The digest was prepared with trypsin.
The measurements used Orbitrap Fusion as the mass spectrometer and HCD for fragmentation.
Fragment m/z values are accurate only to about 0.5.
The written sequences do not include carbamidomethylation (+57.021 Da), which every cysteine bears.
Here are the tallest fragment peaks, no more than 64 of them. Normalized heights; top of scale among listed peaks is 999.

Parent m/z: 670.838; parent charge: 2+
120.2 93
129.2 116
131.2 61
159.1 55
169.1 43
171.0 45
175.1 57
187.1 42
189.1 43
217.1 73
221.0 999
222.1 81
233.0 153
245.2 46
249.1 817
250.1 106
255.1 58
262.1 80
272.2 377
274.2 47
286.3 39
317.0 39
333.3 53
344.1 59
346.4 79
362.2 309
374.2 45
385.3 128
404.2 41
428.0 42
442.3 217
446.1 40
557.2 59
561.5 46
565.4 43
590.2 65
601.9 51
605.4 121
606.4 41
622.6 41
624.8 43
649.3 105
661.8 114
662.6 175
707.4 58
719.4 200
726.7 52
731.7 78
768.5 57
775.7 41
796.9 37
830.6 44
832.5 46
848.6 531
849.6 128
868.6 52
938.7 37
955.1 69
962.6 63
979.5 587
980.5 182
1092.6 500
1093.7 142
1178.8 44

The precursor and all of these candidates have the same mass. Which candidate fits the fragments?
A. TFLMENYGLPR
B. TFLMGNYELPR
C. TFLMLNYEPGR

Chosen: A (TFLMENYGLPR). Number of matched b and y ions: 12 for A, 8 for B and 7 for C.

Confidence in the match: 0.99
Peak identities: 175.1 y1 +R, 272.2 y2 +P, 385.3 y3 +L, 442.3 y4 +G, 605.4 y5 +Y, 719.4 y6 +N, 848.6 y7 +E, 979.5 y8 +M, 1092.6 y9 +L, 249.1 b2 +TF, 362.2 b3 +L, 255.1 y2-NH3, 962.6 y8-NH3, 221.0 a2, 661.8 precursor-H2O++, 120.2 Imm-F, 606.4 y5 iso1, 849.6 y7 iso1, 980.5 y8 iso1, 1093.7 y9 iso1